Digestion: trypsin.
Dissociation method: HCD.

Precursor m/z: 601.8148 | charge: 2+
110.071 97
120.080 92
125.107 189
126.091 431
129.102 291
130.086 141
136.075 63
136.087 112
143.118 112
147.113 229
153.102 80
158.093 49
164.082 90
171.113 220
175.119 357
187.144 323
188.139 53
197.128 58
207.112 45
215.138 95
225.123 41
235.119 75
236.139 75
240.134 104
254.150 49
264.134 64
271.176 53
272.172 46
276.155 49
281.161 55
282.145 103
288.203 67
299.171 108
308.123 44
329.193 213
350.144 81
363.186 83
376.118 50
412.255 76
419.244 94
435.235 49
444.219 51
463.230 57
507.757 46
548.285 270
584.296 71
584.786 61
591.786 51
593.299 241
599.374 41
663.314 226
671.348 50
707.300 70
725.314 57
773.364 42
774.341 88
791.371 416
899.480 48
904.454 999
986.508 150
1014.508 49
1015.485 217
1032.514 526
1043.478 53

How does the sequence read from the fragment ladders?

The precursor is at m/z 601.8148, its charge is 2+, and its neutral mass is 1201.615 Da.

The y ions, taken from the C-terminus, build up from water plus a proton (19.018):
y1 175.119: +156.101 = R
y2 288.203: +113.084 = L/I
y3 419.244: +131.041 = M
y4 548.285: +129.041 = E
y5 663.314: +115.029 = D
y6 791.371: +128.057 = Q
y7 904.454: +113.083 = L/I
y8 1032.514: +128.060 = Q
Subtracting the last y ion from MH+: 170.11 = a gap that could be A + V, or G + L/I

The b ions, taken from the N-terminus, build up from a proton (1.007):
b? 171.113: +170.106 = a gap that could be A + V, or G + L/I
b? 299.171: +128.058 = Q
b? 412.255: +113.084 = L/I

Together the steps give [gap 170.106]QLQDEMLR, with each open stretch written as its mass. Each L may be isoleucine.

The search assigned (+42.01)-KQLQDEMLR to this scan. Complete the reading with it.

170.106 = (+42.01)-K (calculated 170.106)
Whole peptide: calculated 1201.613 Da, measured 1201.615.

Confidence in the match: 0.99
Identified fragments: 143.118 = a1+ | 158.093 = y1-NH3+ | 171.113 = b1+ | 175.119 = y1+ | 271.176 = a2+ | 281.161 = b2-H2O+ | 282.145 = b2-NH3+ | 288.203 = y2+ | 299.171 = b2+ | 376.118 = int DEM | 412.255 = b3+ | 419.244 = y3+ | 444.219 = y7-NH3++ | 507.757 = y8-H2O++ | 548.285 = y4+ | 593.299 = precursor-NH3++ | 663.314 = y5+ | 773.364 = y6-H2O+ | 774.341 = y6-NH3+ | 791.371 = y6+ | 904.454 = y7+ | 1014.508 = y8-H2O+ | 1015.485 = y8-NH3+ | 1032.514 = y8+